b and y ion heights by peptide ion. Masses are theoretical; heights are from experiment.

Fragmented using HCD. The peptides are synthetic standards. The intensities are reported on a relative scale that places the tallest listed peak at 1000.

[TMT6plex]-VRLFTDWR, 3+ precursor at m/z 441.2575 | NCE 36
BEGIN PEAKS
1. m/z 175.119: 200 y1
2. m/z 243.174: 100 b2++
3. m/z 329.239: 60 b1
4. m/z 361.198: 1000 y2
5. m/z 373.250: 20 b4++
6. m/z 423.774: 50 b5++
7. m/z 476.225: 40 y3
8. m/z 481.287: 680 b6++
9. m/z 574.327: 20 b7++
10. m/z 577.273: 80 y4
11. m/z 724.341: 60 y5
12. m/z 837.425: 30 y6
13. m/z 961.567: 20 b6
END PEAKS

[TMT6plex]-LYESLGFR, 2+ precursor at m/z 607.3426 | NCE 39
BEGIN PEAKS
1. m/z 175.119: 1000 y1
2. m/z 322.187: 80 y2
3. m/z 343.254: 670 b1
4. m/z 379.209: 120 y3
5. m/z 492.293: 110 y4
6. m/z 506.318: 360 b2
7. m/z 579.325: 610 y5
8. m/z 635.360: 590 b3
9. m/z 708.367: 180 y6
10. m/z 722.392: 870 b4
11. m/z 835.476: 230 b5
12. m/z 871.431: 600 y7
13. m/z 892.498: 750 b6
END PEAKS

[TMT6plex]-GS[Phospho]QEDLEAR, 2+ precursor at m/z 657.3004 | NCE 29
BEGIN PEAKS
1. m/z 175.119: 260 y1
2. m/z 246.156: 1000 y2
3. m/z 287.192: 60 b1
4. m/z 375.199: 70 y3
5. m/z 454.190: 150 b2
6. m/z 488.283: 670 y4
7. m/z 582.249: 10 b3
8. m/z 603.310: 160 y5
9. m/z 711.291: 110 b4
10. m/z 826.318: 310 b5
11. m/z 860.411: 200 y7
12. m/z 939.402: 60 b6
13. m/z 1068.445: 240 b7
14. m/z 1139.482: 60 b8
END PEAKS

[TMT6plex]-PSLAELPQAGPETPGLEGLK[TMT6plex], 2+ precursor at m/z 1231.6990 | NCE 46
BEGIN PEAKS
1. m/z 327.223: 20 b1
2. m/z 376.276: 380 y1
3. m/z 414.255: 860 b2
4. m/z 489.360: 80 y2
5. m/z 527.339: 770 b3
6. m/z 546.381: 290 y3
7. m/z 598.376: 900 b4
8. m/z 675.424: 90 y4
9. m/z 727.419: 1000 b5
10. m/z 788.508: 40 y5
11. m/z 840.503: 170 b6
12. m/z 845.529: 30 y6
13. m/z 942.582: 180 y7
14. m/z 1043.630: 10 y8
15. m/z 1065.614: 20 b8
END PEAKS

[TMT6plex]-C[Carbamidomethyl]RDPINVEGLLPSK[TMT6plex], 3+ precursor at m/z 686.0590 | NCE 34
BEGIN PEAKS
1. m/z 280.684: 230 y3++
2. m/z 331.168: 170 b3++
3. m/z 337.226: 40 y4++
4. m/z 376.276: 130 y1
5. m/z 436.237: 30 b5++
6. m/z 463.308: 120 y2
7. m/z 493.258: 150 b6++
8. m/z 542.792: 90 b7++
9. m/z 560.361: 1000 y3
10. m/z 607.313: 200 b8++
11. m/z 635.824: 440 b9++
12. m/z 661.329: 60 b3
13. m/z 673.445: 150 y4
14. m/z 692.366: 550 b10++
15. m/z 748.908: 290 b11++
16. m/z 786.529: 20 y5
17. m/z 843.550: 60 y6
18. m/z 972.593: 20 y7
19. m/z 985.509: 20 b6
20. m/z 1213.620: 10 b8
21. m/z 1270.641: 20 b9
22. m/z 1383.725: 20 b10
23. m/z 1395.841: 10 y11
24. m/z 1496.809: 10 b11
END PEAKS

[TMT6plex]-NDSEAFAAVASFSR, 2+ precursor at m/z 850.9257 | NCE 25
BEGIN PEAKS
1. m/z 175.119: 180 y1
2. m/z 262.151: 40 y2
3. m/z 344.213: 210 b1
4. m/z 409.219: 30 y3
5. m/z 459.240: 1000 b2
6. m/z 496.251: 70 y4
7. m/z 546.272: 70 b3
8. m/z 567.289: 130 y5
9. m/z 666.357: 70 y6
10. m/z 675.315: 270 b4
11. m/z 737.394: 90 y7
12. m/z 746.352: 140 b5
13. m/z 808.431: 140 y8
14. m/z 893.420: 110 b6
15. m/z 955.500: 110 y9
16. m/z 964.457: 110 b7
17. m/z 1026.537: 180 y10
18. m/z 1035.495: 140 b8
19. m/z 1134.563: 90 b9
20. m/z 1155.579: 50 y11
21. m/z 1205.600: 60 b10
22. m/z 1242.611: 360 y12
23. m/z 1357.638: 40 y13
END PEAKS

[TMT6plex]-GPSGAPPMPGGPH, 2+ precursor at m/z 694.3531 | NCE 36
BEGIN PEAKS
1. m/z 156.077: 330 y1
2. m/z 253.130: 410 y2
3. m/z 287.192: 100 b1
4. m/z 310.151: 220 y3
5. m/z 367.172: 170 y4
6. m/z 464.225: 1000 y5
7. m/z 471.276: 50 b3
8. m/z 528.298: 220 b4
9. m/z 595.266: 30 y6
10. m/z 599.335: 980 b5
11. m/z 692.318: 40 y7
12. m/z 696.388: 140 b6
13. m/z 789.371: 170 y8
14. m/z 793.441: 20 b7
15. m/z 924.481: 300 b8
16. m/z 1078.555: 30 b10
17. m/z 1135.577: 80 b11
END PEAKS

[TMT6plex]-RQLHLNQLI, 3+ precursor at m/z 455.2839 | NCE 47
BEGIN PEAKS
1. m/z 132.102: 130 y1
2. m/z 193.639: 20 b1++
3. m/z 245.186: 20 y2
4. m/z 257.669: 110 b2++
5. m/z 314.211: 110 b3++
6. m/z 382.740: 1000 b4++
7. m/z 386.271: 110 b1
8. m/z 439.282: 130 b5++
9. m/z 496.304: 270 b6++
10. m/z 514.330: 60 b2
11. m/z 560.333: 10 b7++
12. m/z 627.414: 140 b3
13. m/z 764.473: 90 b4
14. m/z 991.600: 10 b6
END PEAKS

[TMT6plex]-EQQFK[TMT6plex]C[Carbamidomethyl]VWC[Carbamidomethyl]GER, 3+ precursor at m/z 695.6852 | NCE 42
BEGIN PEAKS
1. m/z 175.119: 1000 y1
2. m/z 304.162: 40 y2
3. m/z 359.213: 550 b1
4. m/z 361.183: 200 y3
5. m/z 487.271: 380 b2
6. m/z 521.214: 220 y4
7. m/z 560.332: 280 b5++
8. m/z 615.330: 370 b3
9. m/z 640.347: 420 b6++
10. m/z 662.329: 60 y8++
11. m/z 689.881: 210 b7++
12. m/z 707.293: 250 y5
13. m/z 735.863: 50 y9++
14. m/z 762.398: 150 b4
15. m/z 782.921: 50 b8++
16. m/z 799.892: 50 y10++
17. m/z 806.361: 100 y6
18. m/z 863.921: 70 y11++
19. m/z 891.447: 20 b10++
20. m/z 955.968: 90 b11++
END PEAKS

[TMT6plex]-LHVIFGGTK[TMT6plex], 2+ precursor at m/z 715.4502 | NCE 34
BEGIN PEAKS
1. m/z 343.254: 910 b1
2. m/z 376.276: 800 y1
3. m/z 477.323: 90 y2
4. m/z 480.313: 1000 b2
5. m/z 534.345: 170 y3
6. m/z 544.327: 200 y8++
7. m/z 579.382: 850 b3
8. m/z 591.366: 590 y4
9. m/z 692.466: 560 b4
10. m/z 738.435: 970 y5
11. m/z 839.534: 190 b5
12. m/z 851.519: 990 y6
13. m/z 896.556: 60 b6
14. m/z 950.587: 380 y7
15. m/z 953.577: 40 b7
16. m/z 1087.646: 370 y8
END PEAKS

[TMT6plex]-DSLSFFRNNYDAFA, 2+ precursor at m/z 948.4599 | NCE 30
BEGIN PEAKS
1. m/z 345.197: 290 b1
2. m/z 432.229: 90 b2
3. m/z 541.795: 50 b7++
4. m/z 545.313: 100 b3
5. m/z 598.817: 30 b8++
6. m/z 632.345: 80 b4
7. m/z 655.838: 50 b9++
8. m/z 737.370: 50 b10++
9. m/z 779.414: 80 b5
10. m/z 794.883: 1000 b11++
11. m/z 830.402: 280 b12++
12. m/z 903.936: 210 b13++
13. m/z 926.482: 60 b6
14. m/z 970.438: 10 y8
15. m/z 1117.506: 10 y9
16. m/z 1264.575: 20 y10
17. m/z 1351.607: 20 y11
18. m/z 1551.723: 30 y13
END PEAKS

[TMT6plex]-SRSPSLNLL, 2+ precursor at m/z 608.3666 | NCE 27
BEGIN PEAKS
1. m/z 132.102: 10 y1
2. m/z 245.186: 100 y2
3. m/z 317.202: 10 b1
4. m/z 359.229: 20 y3
5. m/z 372.714: 40 b5++
6. m/z 429.256: 50 b6++
7. m/z 473.303: 40 b2
8. m/z 486.277: 590 b7++
9. m/z 542.819: 1000 b8++
10. m/z 656.398: 50 y6
11. m/z 743.430: 10 y7
12. m/z 857.504: 60 b6
13. m/z 971.547: 110 b7
14. m/z 1084.631: 20 b8
END PEAKS